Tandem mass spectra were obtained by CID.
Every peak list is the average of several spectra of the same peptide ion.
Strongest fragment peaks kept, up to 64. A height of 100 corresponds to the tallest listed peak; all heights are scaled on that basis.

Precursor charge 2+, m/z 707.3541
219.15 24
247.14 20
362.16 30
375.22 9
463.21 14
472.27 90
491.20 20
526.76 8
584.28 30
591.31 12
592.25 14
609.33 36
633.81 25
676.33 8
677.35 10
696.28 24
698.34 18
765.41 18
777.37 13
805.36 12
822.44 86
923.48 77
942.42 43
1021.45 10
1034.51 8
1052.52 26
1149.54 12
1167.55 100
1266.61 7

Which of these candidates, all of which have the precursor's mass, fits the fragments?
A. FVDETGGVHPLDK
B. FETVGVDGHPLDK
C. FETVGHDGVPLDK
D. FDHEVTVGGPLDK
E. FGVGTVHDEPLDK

A.

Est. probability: 0.99
Annotation:
a2: 219.15
b2: 247.14
b3: 362.16
y3: 375.22
a4: 463.21
y4: 472.27
b4: 491.20
y10(2+): 526.76
y11(2+): 584.28
y5-H2O: 591.31
b5: 592.25
y5: 609.33
y12(2+): 633.81
prec-H2O(2+): 698.34
y7: 765.41
a8: 777.37
b8: 805.36
y8: 822.44
y9: 923.48
b9: 942.42
y10-H2O: 1034.51
y10: 1052.52
y11-H2O: 1149.54
y11: 1167.55
y12: 1266.61